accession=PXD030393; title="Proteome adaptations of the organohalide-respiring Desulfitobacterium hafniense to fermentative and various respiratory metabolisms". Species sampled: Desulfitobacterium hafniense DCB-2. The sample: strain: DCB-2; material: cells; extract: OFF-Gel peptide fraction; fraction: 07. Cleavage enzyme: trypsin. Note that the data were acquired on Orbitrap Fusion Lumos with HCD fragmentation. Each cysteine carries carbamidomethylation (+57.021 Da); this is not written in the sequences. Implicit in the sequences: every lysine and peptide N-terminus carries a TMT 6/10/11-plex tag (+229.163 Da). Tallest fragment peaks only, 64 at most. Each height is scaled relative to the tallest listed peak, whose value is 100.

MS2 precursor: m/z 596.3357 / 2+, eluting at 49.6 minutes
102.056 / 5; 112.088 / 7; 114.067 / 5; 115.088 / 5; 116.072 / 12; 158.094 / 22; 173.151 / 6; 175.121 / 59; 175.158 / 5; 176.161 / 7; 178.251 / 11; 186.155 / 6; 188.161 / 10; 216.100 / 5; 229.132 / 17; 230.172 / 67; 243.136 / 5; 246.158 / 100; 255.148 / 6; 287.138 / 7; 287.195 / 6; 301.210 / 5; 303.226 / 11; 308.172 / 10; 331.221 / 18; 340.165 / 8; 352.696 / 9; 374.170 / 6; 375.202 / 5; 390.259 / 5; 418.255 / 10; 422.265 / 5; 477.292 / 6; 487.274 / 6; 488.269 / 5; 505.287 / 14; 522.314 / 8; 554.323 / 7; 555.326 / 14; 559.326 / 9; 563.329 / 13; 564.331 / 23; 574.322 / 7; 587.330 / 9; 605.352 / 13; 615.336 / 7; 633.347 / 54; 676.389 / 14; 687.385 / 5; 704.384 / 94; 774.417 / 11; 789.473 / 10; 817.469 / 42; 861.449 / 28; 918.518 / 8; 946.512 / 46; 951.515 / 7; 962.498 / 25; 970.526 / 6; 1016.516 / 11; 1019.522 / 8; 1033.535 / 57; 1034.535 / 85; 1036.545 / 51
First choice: TSSQALEAR (secure, 99%)
Chemical formula: C46[13C]4H87N14[15N]O18; Calculated monoisotopic mass: 1190.6458 Da; Precursor mass error: +9.3 ppm; Share of listed intensity explained: 62%; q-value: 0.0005; Protein's organism: Desulfitobacterium hafniense; Peptide ends: one end was not made by the enzyme; Order not fixed by the main ion series: none
Fragment ions: 102.06 imm(E), 112.09 imm(R-NH3), 158.09 y_1-NH3, 175.12 y_1, 216.10 SQ internal, 229.13 y_2-NH3, 230.17 cleaved tag, 243.14 LE internal, 246.16 y_2, 287.14 SQA internal, 303.23 a_1, 331.22 b_1, 374.17 SSQA internal, 375.20 y_3, 390.26 a_2, 418.26 b_2, 477.29 a_3, 487.27 b_3-H2O, 505.29 b_3, 559.33 y_5, 587.33 p-H2O^2, 605.35 a_4, 615.34 b_4-H2O, 633.35 b_4, 676.39 a_5, 687.39 y_6, 704.38 b_5, 774.42 y_7, 789.47 a_6, 817.47 b_6, 861.45 y_8, 918.52 a_7, 946.51 b_7